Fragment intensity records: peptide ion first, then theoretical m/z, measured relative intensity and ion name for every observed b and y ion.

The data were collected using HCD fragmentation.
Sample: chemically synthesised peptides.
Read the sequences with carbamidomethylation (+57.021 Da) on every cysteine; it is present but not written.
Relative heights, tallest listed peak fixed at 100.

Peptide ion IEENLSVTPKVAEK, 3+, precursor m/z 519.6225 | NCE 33
<pre>
147.113=77 y1
243.134=96 b2
276.155=17 y2
336.208=16 y6^2
347.193=30 y3
372.177=8 b3
386.732=17 y7^2
436.266=11 y8^2
446.261=14 y4
479.782=43 y9^2
486.219=19 b4
536.324=36 y10^2
574.356=8 y5
593.346=41 y11^2
599.304=14 b5
657.867=91 y12^2
671.409=92 y6
705.877=8 b13^2
722.388=89 y13^2
772.456=80 y7
871.525=47 y8
958.557=100 y9
1071.641=23 y10
</pre>

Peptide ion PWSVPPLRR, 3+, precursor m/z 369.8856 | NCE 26
<pre>
175.119=7 y1
271.182=2 y4^2
284.139=9 b2
319.708=59 y5^2
331.220=1 y2
369.243=6 y6^2
371.171=2 b3
412.759=64 y7^2
444.304=1 y3
467.269=1 b8^2
470.240=1 b4
505.798=100 y8^2
541.357=7 y4
567.293=1 b5
638.410=16 y5
737.478=1 y6
824.510=2 y7
</pre>

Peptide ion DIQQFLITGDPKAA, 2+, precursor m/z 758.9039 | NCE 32
<pre>
161.092=3 y2
229.118=17 b2
289.187=7 y3
357.177=20 b3
386.240=100 y4
485.235=15 b4
501.267=4 y5
558.288=12 y6
632.304=16 b5
659.336=32 y7
745.388=8 b6
772.420=20 y8
885.504=22 y9
1032.572=23 y10
1160.631=12 y11
1288.690=4 y12
</pre>

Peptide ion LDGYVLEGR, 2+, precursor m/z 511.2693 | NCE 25
<pre>
175.119=1 y1
229.118=48 b2
232.140=17 y2
286.140=22 b3
287.171=1 y5^2
361.183=22 y3
368.703=1 y6^2
397.214=2 y7^2
449.203=13 b4
454.727=1 y8^2
474.267=87 y4
548.271=9 b5
573.336=100 y5
661.356=1 b6
736.399=14 y6
790.398=1 b7
793.420=99 y7
908.447=45 y8
</pre>